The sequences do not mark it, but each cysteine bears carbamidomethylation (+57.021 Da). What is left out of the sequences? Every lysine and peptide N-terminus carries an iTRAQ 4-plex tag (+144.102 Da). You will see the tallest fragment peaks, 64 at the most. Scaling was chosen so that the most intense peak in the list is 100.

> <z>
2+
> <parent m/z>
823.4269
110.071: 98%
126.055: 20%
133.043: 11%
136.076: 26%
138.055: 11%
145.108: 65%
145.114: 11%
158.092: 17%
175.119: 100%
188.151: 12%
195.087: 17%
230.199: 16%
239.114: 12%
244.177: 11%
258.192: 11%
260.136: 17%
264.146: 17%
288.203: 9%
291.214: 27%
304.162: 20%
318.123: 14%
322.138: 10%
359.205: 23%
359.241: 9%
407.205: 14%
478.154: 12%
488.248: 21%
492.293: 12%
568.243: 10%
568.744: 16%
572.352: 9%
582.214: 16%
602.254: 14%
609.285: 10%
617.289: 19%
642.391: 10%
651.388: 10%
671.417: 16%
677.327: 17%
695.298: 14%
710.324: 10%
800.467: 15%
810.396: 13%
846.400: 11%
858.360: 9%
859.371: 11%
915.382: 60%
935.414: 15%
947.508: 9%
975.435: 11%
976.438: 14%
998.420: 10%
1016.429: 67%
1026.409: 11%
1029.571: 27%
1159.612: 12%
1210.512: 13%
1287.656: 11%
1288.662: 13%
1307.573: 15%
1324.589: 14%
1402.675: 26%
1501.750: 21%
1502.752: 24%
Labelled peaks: {"y1+ +R": 175.119, "y2+ +L": 288.203, "y5+ +LGN": 572.352, "y6+ +V": 671.417, "y7+ +E": 800.467, "y9+ +TQ": 1029.571, "y11+ +EE": 1287.656, "y12+ +D": 1402.675, "b1+ +V": 244.177, "b2+ +D": 359.205, "b3+ +E": 488.248, "b4+ +E": 617.289, "b6+ +TQ": 846.400, "b7+ +E": 975.435, "y1-NH3+": 158.092, "tag ion": 145.108, "b7+ M+1": 976.438, "y11+ M+1": 1288.662}
Leading candidate: VDEETQEVLGNLR
Reliability: very high, 99%
Other possibilities: none found
PTMs: only the fixed ones
Molecular formula: C66[13C]3H116N19[15N]O26
Monoisotopic mass: 1644.8441 Da
Precursor mass error: -2.9 ppm
Bonds covered: 9 of 12
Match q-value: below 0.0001
Protein: 45 kDa calcium-binding protein (Sdf4, Q61112)
Protein positions: 188-200
Organism: Mus musculus
Neutral mass: 1644.839 Da
Stretches of unproven order: T5-Q6, L9-N11

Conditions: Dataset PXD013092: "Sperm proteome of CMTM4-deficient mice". The sample under study is from Mus musculus. Sample details: material: sperm; itraq mix: Cmtm4 knockout and wild type. Protease for the digest: trypsin. Instrument for these spectra: Q Exactive.